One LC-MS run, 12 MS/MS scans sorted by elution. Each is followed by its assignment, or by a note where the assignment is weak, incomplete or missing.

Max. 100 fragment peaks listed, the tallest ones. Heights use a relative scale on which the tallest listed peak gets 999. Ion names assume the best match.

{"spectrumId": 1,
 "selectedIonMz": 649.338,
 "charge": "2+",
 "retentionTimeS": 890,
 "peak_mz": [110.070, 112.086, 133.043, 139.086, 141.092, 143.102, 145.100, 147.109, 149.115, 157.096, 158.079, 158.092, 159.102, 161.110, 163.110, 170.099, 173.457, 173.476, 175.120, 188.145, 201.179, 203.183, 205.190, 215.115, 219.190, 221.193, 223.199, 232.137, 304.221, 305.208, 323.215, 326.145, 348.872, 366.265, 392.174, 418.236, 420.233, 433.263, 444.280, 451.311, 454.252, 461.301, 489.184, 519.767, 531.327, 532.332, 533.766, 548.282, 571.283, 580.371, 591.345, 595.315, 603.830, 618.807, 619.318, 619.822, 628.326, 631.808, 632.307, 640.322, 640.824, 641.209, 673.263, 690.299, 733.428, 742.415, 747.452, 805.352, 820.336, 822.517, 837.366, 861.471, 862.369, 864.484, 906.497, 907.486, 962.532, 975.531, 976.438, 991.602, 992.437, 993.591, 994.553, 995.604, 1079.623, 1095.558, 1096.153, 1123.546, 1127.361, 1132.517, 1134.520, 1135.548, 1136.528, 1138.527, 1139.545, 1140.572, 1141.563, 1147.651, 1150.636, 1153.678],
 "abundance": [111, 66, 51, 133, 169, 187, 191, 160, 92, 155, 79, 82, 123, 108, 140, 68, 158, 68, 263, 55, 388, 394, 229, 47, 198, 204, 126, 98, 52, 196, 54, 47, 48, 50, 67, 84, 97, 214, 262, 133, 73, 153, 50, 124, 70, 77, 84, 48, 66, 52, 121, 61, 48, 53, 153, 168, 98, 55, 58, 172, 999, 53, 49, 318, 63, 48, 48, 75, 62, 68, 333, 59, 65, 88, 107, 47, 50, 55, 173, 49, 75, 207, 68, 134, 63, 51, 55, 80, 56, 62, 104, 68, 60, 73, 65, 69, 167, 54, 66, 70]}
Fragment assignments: y1 +R (175.120); y2 +G (232.137); y3 +C[+57.0215] (392.174); y6 +PSN (690.299); y7 +F (837.366); b1 +[+304.2054]-R (461.301); b5 (906.497); b6(2+) +C[+57.0215] (533.766); b7 +G (1123.546); y1-17 (158.092); y2-17 (215.115); y4-17 (489.184); y6-17 (673.263); y7-17 (820.336); b2-17 (591.345); a2 (580.371); a7 (1095.558); precursor-18(2+) (640.322); precursor-17(2+) (640.824); imm. R-17 (112.086); imm. C(cam) (133.043); tag ion (305.208)
Hits:
1. [+304.2054]-RFPSNC[+57.0215]GR (prob. 0.45)
2. anything else (prob. 0.55)
Neutral mass: 1296.661 Da

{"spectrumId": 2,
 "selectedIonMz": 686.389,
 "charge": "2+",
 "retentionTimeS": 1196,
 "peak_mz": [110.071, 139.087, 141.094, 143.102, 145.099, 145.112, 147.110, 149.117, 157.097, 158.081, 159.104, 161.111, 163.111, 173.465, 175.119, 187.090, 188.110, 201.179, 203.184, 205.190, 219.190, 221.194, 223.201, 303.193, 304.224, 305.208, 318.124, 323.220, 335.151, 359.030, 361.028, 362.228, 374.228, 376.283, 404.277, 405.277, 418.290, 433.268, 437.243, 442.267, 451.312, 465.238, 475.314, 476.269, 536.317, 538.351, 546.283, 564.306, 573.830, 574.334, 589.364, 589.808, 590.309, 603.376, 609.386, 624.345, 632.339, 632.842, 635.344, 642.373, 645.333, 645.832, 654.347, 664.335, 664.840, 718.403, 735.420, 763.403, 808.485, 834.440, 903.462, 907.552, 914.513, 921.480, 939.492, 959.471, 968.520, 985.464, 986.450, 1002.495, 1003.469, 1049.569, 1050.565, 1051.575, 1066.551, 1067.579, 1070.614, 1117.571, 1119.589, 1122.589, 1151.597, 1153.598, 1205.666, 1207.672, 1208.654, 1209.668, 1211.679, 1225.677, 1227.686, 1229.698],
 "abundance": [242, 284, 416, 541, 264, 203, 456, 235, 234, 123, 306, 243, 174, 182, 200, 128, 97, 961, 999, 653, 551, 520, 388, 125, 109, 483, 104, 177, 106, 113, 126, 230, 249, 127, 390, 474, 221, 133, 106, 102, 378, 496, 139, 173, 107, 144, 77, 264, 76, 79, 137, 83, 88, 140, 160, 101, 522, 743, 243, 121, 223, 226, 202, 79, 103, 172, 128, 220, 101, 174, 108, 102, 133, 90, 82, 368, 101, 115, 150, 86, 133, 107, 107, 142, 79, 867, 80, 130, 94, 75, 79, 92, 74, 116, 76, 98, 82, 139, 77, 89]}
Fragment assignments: y1 +K[+304.2054] (451.312); y2 +S (538.351); y3 +A (609.386); y5 +AQ (808.485); y6 +V (907.552); b1 +[+304.2054]-C[+57.0215] (465.238); b2 +V (564.306); b3 +A (635.344); b4 +Q (763.403); b5 +A (834.440); b6 +S (921.480); b6-18 (903.462); a1 (437.243); a2 (536.317)
Hits:
1. [+304.2054]-C[+57.0215]VAQASK[+304.2054] (prob. 0.80)
2. anything else (prob. 0.20)
Neutral mass: 1370.763 Da

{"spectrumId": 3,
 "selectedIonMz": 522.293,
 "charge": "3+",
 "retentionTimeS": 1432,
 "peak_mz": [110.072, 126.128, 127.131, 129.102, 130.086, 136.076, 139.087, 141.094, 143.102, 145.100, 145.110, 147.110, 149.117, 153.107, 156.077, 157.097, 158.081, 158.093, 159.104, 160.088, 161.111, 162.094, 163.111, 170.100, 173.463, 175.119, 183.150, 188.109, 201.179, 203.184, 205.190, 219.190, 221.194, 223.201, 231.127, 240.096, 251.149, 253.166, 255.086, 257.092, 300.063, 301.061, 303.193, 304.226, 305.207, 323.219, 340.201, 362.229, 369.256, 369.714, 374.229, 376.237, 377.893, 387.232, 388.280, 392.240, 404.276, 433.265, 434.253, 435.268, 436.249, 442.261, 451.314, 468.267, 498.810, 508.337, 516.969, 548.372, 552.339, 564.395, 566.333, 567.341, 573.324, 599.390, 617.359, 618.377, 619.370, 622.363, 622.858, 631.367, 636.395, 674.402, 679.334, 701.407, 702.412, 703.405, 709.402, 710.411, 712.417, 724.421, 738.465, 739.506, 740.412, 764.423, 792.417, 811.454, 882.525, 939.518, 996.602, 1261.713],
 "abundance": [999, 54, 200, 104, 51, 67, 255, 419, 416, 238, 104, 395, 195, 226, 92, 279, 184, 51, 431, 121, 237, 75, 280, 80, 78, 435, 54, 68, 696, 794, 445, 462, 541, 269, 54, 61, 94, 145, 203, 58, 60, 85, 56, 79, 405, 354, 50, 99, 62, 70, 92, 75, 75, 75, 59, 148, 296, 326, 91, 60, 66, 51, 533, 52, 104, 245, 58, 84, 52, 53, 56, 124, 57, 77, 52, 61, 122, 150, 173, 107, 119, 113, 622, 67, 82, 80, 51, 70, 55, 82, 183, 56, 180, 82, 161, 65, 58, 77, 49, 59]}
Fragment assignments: y1 +K[+304.2054] (451.314); y2 +G (508.337); y3 +Q (636.395); y4(2+) +H (387.232); b1 +[+304.2054]-V (404.276); b3 +C[+57.0215]D (679.334); b4 +L (792.417); y3-17 (619.370); a4 (764.423); imm. H (110.072)
Hits:
1. [+304.2054]-VC[+57.0215]DLHQGK[+304.2054] (prob. 0.90)
Neutral mass: 1563.857 Da

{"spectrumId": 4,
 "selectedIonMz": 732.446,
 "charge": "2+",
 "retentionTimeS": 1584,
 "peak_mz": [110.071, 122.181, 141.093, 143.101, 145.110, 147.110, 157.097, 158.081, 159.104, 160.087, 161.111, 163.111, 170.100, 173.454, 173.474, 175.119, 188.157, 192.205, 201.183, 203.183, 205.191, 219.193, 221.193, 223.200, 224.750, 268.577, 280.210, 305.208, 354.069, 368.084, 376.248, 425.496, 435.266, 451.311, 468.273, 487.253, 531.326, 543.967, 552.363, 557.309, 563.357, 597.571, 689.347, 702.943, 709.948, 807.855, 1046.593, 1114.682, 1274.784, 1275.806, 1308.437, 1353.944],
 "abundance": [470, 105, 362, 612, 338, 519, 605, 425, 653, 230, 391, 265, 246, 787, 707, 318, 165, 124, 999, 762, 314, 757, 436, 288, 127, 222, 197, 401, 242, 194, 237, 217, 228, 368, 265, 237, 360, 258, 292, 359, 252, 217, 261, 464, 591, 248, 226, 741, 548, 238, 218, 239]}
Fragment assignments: no ion series assigned
Hits: unknown
Neutral mass: 1462.877 Da

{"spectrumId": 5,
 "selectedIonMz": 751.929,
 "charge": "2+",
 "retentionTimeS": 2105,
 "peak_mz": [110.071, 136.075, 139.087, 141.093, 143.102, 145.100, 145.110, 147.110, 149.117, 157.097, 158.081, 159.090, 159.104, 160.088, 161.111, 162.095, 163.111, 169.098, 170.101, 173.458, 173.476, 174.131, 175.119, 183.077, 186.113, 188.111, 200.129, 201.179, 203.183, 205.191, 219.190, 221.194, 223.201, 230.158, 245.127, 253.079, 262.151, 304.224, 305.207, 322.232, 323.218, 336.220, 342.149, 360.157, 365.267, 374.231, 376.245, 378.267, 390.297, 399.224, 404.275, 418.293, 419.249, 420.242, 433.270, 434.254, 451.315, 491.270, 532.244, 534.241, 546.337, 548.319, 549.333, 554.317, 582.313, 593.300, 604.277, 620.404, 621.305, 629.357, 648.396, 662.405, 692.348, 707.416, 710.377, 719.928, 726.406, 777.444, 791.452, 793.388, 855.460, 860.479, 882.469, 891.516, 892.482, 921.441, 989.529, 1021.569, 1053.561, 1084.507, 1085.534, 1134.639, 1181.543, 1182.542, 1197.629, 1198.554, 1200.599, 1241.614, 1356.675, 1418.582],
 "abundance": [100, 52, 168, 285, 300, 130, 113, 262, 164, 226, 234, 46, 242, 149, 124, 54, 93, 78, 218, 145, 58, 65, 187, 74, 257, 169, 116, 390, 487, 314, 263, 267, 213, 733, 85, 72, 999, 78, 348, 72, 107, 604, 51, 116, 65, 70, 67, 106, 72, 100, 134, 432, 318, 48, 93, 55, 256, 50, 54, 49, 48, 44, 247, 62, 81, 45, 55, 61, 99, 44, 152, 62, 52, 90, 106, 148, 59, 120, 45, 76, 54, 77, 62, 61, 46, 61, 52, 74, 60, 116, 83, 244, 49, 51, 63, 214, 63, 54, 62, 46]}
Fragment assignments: no ion series assigned
Hits: unknown
Neutral mass: 1501.843 Da

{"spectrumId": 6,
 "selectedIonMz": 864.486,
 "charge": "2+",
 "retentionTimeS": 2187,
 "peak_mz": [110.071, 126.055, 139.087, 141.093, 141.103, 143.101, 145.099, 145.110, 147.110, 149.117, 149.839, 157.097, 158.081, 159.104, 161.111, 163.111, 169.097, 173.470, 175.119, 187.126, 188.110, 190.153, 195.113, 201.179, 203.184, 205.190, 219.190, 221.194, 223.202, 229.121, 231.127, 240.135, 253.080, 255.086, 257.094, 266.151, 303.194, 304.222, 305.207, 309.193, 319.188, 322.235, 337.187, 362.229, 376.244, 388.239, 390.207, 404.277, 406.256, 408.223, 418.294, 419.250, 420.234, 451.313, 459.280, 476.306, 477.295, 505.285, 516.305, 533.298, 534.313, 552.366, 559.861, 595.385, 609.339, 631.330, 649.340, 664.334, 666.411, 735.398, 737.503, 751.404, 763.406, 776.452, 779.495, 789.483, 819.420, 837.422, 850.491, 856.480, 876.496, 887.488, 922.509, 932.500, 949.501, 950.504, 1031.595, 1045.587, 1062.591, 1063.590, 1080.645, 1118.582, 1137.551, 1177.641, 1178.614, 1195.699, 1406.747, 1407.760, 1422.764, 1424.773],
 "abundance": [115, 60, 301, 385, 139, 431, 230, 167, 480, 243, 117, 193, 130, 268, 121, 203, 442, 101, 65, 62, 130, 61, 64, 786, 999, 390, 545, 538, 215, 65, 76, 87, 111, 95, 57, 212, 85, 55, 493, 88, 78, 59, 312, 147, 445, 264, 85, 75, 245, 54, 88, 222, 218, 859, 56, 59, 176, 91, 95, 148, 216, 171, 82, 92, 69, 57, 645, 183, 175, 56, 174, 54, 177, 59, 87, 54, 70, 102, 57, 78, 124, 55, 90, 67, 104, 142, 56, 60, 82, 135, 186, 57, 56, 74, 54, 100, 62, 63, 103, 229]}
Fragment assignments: y1 +K[+304.2054] (451.313); y2 +T (552.366); y3 +N (666.411); y4 +I (779.495); y7 +TSL (1080.645); b1 +[+304.2054]-N (419.250); b6 (949.501); b7 +I (1062.591)
Hits:
1. [+304.2054]-NDNTSLINTK[+304.2054] (prob. 0.60)
2. anything else (prob. 0.40)
Neutral mass: 1726.957 Da

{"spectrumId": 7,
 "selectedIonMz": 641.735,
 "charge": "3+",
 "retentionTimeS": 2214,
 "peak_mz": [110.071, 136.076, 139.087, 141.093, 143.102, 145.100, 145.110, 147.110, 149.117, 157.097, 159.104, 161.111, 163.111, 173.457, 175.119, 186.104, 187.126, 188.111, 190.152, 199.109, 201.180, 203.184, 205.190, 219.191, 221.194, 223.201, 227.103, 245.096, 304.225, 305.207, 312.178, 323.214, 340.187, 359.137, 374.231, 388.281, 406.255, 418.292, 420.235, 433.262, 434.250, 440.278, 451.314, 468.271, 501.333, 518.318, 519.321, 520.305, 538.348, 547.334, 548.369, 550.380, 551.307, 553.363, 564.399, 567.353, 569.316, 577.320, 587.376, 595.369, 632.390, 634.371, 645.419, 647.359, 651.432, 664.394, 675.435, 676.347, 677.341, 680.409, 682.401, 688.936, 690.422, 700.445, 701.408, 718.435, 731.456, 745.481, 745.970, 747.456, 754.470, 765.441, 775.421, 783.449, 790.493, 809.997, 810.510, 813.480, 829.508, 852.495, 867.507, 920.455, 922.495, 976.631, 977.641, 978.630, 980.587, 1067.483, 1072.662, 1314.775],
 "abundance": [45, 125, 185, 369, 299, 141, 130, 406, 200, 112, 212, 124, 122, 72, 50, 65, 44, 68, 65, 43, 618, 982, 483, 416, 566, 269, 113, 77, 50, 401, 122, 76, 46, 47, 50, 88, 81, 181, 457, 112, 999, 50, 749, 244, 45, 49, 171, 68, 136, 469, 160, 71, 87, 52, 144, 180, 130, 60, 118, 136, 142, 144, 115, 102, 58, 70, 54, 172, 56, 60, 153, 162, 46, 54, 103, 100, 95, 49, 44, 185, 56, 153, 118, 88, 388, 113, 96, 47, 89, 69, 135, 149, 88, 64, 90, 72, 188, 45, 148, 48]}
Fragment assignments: y1 +K[+304.2054] (451.314); y2 +I (564.399); y4 +PE (790.493); y7(2+) +PGK[+304.2054] (688.936); y8(2+) +L (745.481); b1 +[+304.2054]-E (434.250); b2 +L (547.334); b4 +PG (701.408); b5(2+) +K[+304.2054] (567.353); b7(2+) +PE (680.409); y3-18 (675.435); a1 (406.255); int. PGK[+304.2054] (587.376)
Hits:
1. [+304.2054]-ELPGK[+304.2054]PEIK[+304.2054] (prob. 0.80)
2. anything else (prob. 0.20)
Neutral mass: 1922.183 Da

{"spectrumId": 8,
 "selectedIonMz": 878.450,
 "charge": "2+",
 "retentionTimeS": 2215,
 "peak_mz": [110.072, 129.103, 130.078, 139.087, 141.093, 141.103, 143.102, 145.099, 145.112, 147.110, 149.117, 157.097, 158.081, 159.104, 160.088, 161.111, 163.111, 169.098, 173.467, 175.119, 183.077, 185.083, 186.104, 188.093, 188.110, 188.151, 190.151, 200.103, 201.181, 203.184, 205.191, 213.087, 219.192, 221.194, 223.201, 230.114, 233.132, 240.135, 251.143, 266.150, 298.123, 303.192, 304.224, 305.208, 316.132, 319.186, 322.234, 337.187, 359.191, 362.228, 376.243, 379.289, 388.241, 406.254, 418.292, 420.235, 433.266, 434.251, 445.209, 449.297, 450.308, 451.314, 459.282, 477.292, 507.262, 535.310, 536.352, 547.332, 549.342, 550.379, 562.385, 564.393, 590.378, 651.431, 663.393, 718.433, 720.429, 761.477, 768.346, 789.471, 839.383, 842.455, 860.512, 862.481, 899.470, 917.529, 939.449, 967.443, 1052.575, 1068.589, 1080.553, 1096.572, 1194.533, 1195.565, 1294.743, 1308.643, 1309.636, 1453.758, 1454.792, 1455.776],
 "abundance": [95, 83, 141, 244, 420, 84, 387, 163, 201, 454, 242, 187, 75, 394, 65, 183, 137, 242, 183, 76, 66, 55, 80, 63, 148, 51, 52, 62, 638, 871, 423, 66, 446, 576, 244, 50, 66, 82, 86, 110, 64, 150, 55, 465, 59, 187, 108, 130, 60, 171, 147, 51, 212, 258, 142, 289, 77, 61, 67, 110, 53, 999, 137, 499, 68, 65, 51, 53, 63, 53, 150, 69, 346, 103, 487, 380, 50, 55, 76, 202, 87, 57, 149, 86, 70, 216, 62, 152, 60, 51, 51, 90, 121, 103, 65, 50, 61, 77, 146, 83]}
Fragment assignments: no ion series assigned
Hits: no reliable match
Neutral mass: 1754.885 Da

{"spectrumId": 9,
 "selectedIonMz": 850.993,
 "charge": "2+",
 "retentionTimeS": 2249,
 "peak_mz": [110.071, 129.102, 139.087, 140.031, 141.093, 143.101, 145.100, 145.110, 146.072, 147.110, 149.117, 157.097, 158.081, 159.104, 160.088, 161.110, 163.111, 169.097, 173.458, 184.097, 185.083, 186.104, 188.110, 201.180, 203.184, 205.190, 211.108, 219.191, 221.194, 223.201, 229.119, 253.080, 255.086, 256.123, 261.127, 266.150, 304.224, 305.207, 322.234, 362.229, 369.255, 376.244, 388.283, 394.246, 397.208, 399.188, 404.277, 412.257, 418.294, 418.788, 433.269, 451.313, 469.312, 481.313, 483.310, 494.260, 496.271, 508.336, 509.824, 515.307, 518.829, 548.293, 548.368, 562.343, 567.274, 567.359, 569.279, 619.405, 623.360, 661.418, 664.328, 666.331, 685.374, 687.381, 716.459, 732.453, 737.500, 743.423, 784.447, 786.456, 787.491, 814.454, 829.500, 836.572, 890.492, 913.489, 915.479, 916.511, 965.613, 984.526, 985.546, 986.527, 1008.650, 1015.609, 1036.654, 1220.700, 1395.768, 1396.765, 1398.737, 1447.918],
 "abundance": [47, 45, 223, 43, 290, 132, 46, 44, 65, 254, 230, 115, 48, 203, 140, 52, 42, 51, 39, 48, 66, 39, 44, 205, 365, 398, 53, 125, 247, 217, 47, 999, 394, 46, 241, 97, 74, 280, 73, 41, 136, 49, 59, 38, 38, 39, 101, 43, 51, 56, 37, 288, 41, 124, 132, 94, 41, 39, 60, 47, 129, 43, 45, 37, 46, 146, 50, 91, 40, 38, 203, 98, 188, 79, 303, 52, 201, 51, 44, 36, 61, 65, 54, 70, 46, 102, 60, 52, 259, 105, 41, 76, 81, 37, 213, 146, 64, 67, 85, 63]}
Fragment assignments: no ion series assigned
Hits: unknown
Neutral mass: 1699.971 Da

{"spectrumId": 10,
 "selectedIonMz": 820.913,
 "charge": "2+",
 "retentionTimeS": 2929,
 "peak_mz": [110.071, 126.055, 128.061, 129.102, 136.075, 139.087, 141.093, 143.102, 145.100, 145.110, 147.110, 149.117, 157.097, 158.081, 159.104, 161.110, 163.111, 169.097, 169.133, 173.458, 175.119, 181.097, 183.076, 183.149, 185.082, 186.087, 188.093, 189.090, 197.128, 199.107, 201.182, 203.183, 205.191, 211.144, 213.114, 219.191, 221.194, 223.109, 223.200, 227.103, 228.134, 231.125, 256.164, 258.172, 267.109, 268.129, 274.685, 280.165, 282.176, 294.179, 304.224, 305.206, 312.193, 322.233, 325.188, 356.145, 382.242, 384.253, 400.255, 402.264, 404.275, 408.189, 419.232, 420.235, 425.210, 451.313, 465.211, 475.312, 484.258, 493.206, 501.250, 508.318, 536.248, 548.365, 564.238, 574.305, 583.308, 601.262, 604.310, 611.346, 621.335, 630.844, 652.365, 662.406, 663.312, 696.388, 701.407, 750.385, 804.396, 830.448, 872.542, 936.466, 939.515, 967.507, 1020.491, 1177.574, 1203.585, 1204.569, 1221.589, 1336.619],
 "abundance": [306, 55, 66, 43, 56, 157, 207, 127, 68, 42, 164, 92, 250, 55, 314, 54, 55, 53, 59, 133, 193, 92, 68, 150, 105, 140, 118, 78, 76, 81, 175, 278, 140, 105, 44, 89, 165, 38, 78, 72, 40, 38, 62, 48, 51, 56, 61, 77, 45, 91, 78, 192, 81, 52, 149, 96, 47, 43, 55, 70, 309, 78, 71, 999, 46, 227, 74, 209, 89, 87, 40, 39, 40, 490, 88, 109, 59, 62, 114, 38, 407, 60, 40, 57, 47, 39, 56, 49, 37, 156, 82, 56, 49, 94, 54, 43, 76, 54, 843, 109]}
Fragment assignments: y1 +R (175.119); y3 +SY (425.210); y5 +PV (621.335); y6 +E (750.385); y7 +W (936.466); y10 +PST (1221.589); b1 +[+304.2054]-D (420.235); b6 (1020.491); y3-17 (408.189); y5-17 (604.310); y10-18 (1203.585); y10-17 (1204.569); int. PSTWE (601.262); imm. Y (136.075)
Hits:
1. [+304.2054]-DPSTWEPVSYR (prob. 0.80)
2. anything else (prob. 0.20)
Neutral mass: 1639.811 Da

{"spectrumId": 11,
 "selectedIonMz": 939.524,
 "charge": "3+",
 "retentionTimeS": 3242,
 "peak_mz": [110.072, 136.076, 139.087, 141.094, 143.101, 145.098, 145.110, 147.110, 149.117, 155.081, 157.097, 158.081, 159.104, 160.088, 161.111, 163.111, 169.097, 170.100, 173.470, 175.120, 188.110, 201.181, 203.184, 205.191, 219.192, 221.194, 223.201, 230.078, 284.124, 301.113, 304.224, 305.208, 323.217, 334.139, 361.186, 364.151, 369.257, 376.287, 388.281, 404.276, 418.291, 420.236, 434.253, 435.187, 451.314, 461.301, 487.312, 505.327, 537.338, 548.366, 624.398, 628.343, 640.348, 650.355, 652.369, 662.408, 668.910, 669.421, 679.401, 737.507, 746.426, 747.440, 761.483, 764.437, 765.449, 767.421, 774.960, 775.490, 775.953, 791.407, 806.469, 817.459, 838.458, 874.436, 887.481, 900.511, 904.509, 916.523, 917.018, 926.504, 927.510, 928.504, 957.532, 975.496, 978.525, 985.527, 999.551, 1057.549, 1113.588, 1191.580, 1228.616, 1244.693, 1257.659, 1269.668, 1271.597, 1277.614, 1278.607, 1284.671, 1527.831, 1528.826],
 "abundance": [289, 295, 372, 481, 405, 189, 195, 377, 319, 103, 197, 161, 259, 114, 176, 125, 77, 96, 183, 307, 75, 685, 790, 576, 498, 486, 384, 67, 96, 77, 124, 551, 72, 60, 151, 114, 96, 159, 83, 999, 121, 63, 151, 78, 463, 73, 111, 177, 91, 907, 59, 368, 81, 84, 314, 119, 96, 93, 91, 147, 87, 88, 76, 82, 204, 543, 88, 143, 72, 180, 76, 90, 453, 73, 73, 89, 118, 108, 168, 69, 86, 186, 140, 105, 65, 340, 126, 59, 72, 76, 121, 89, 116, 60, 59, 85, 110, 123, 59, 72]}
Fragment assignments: y1 +K[+304.2054] (451.314); y2 +P (548.366); y3 +N (662.408); y4 +L (775.490); y6(2+) +K[+304.2054]E (668.910); y8(2+) +PD (774.960); y11(2+) +PGE (916.523); b1 +[+304.2054]-V (404.276); b2 +T (505.327); b4 +FD (767.421); b5 +A (838.458); b6 +F (985.527); b2-18 (487.312); a1 (376.287); a3 (624.398); a6 (957.532); int. PGE (284.124); int. FDA (334.139); int. TFD (364.151); int. TFDA (435.187); int. PGEPDK[+304.2054] (928.504); y11(2+) M+1 (917.018)
Hits:
1. [+304.2054]-VTFDAFPGEPDK[+304.2054]ELNPK[+304.2054] (prob. 0.98)
Neutral mass: 2815.550 Da

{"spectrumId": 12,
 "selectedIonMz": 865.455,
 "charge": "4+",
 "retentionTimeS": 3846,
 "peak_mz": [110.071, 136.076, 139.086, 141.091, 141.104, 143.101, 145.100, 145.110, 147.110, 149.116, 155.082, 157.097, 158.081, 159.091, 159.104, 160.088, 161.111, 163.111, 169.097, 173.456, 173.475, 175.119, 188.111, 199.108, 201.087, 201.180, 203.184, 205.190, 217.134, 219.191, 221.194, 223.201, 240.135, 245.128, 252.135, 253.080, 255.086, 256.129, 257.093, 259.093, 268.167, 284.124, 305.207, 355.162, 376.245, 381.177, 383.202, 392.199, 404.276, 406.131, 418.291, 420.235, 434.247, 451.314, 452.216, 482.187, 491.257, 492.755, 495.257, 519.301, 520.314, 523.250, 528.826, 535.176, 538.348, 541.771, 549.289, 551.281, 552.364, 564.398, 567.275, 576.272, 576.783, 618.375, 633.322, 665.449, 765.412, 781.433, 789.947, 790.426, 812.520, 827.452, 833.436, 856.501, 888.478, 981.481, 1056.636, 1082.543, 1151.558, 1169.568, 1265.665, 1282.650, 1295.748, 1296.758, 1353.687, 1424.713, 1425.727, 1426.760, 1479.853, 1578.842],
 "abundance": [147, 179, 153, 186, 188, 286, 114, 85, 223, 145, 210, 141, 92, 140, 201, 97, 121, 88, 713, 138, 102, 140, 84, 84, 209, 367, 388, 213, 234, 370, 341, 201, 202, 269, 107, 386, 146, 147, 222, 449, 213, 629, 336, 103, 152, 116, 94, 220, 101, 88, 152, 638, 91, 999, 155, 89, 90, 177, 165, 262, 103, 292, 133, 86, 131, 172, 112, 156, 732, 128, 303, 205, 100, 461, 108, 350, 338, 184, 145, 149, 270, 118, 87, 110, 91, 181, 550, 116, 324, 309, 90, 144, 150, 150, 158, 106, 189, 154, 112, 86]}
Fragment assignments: no ion series assigned
Hits: not identified
Neutral mass: 3457.791 Da

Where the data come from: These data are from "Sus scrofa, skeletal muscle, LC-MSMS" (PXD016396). Sample source (organism): Sus scrofa domesticus. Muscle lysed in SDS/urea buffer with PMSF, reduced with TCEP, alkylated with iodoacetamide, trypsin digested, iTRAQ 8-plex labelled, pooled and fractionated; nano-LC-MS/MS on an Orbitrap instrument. Recorded for this sample: run type: fraction series; strain: Duroc x Landrace x Large White crossbred; material: longissimus dorsi skeletal muscle; multiplexed diets: control (1.31% lysine), lysine deficiency (0.83% lysine), lysine rescue, pooled reference; fraction: 12. Digestion was done with trypsin. Spectra from Orbitrap Fusion, fragmentation method HCD.